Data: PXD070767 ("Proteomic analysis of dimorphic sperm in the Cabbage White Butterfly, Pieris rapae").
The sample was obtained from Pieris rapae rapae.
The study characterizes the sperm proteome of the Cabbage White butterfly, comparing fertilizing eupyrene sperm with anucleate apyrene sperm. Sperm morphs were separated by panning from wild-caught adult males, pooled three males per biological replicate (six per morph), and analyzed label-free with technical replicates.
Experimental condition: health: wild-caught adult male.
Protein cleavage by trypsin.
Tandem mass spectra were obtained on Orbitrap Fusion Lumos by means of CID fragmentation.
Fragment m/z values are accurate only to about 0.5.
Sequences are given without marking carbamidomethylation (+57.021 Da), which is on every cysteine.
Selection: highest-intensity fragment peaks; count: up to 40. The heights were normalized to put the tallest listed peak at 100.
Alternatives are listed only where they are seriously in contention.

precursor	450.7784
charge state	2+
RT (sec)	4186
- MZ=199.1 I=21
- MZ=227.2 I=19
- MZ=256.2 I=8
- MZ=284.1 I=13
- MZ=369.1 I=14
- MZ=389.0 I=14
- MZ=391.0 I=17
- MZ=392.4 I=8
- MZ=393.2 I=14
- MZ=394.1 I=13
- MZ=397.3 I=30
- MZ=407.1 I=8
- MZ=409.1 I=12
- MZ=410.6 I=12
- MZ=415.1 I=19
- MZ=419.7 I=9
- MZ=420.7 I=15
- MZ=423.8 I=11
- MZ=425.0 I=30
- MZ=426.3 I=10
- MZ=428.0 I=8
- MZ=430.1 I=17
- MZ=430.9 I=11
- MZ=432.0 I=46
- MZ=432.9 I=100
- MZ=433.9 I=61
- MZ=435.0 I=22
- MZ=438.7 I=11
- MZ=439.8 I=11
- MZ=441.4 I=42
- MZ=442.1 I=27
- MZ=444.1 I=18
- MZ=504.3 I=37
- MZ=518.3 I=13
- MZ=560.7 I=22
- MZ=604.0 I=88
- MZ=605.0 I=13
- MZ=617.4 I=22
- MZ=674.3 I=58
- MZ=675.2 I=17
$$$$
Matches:
1) ILGLLESR [99%]
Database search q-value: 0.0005; Measured neutral mass: 899.542 Da; Order taken from the database: E6-R8
Explained peaks:
| m/z | ion |
|---|---|
| 391.0 | y3 |
| 504.3 | y4 |
| 617.4 | y5 |
| 674.3 | y6 |
| 227.2 | b2 |
| 284.1 | b3 |
| 397.3 | b4 |
| 199.1 | a2 |
| 256.2 | a3 |
| 441.4 | precursor-H2O++ |
| 675.2 | y6 isotope |